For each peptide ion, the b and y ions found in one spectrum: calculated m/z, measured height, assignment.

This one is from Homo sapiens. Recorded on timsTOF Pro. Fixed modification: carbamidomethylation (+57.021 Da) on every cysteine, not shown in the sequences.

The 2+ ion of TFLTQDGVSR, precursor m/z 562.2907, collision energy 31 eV
(762.374 1.000) y7
(362.207 0.882) b3
(875.458 0.782) y8
(661.326 0.773) y6
(418.241 0.655) y4
(763.362 0.455) b7

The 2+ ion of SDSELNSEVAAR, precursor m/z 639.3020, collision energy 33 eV
(317.193 1.000) y3
(746.379 0.736) y7
(632.336 0.726) y6
(416.262 0.625) y4
(419.141 0.609) b4
(532.225 0.589) b5
(1075.538 0.533) y10
(545.304 0.502) y5
(859.463 0.502) y8
(646.268 0.401) b6
(203.066 0.391) b2
(290.098 0.310) b3
(988.506 0.300) y9

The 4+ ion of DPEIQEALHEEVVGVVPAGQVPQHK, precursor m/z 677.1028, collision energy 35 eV
(864.469 1.000) y8
(646.294 0.770) b11++
(342.130 0.668) b3
(961.521 0.636) y9
(1060.590 0.594) y10
(455.214 0.558) b4
(509.283 0.535) y4
(583.272 0.530) b5
(712.315 0.493) b6
(695.828 0.442) b12++
(608.352 0.424) y5
(793.432 0.410) y7
(581.772 0.406) b10++
(481.264 0.378) y9++
(896.436 0.355) b8
(745.362 0.346) b13++
(1291.580 0.304) b11
(1546.738 0.295) b14
(1162.537 0.281) b10
(736.410 0.277) y6
(773.873 0.230) b14++
(1049.526 0.221) b20++
(1033.495 0.171) b9

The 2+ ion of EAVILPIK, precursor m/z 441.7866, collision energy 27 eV
(470.334 1.000) y4
(357.250 0.782) y3
(413.239 0.602) b4
(583.418 0.532) y5
(682.486 0.481) y6
(753.523 0.222) y7

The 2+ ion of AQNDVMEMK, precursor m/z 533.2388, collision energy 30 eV
(538.236 1.000) y4
(429.173 0.639) b4
(866.375 0.556) y7
(278.153 0.546) y2
(994.433 0.512) y8
(637.305 0.405) y5
(788.324 0.405) b7
(407.196 0.361) y3
(314.146 0.342) b3
(752.332 0.254) y6

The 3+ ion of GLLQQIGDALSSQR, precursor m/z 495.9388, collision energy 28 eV
(477.242 1.000) y4
(896.484 0.862) b9
(825.446 0.693) b8
(331.185 0.670) y6++
(540.314 0.532) b5
(303.178 0.509) y2
(590.326 0.468) y5
(390.210 0.417) y3
(946.495 0.417) y9
(661.363 0.413) y6
(653.398 0.390) b6
(833.411 0.372) y8
(412.255 0.335) b4
(776.390 0.197) y7

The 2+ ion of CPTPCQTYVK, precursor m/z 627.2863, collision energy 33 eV
(895.434 1.000) y7
(996.482 0.890) y8
(510.292 0.747) y4
(744.280 0.747) b6
(798.381 0.714) y6
(1008.391 0.692) b8
(1093.535 0.692) y9
(638.351 0.615) y5
(359.138 0.604) b3

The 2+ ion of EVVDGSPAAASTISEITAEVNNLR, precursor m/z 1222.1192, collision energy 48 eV
(587.267 1.000) b6
(826.394 0.872) b9
(744.400 0.848) y6
(755.357 0.784) b8
(615.357 0.632) y5
(897.431 0.584) b10
(916.485 0.552) y8
(516.289 0.536) y4
(1688.881 0.504) y16
(1198.595 0.456) b13
(1546.807 0.440) y14
(1245.643 0.360) y11
(1158.611 0.232) y10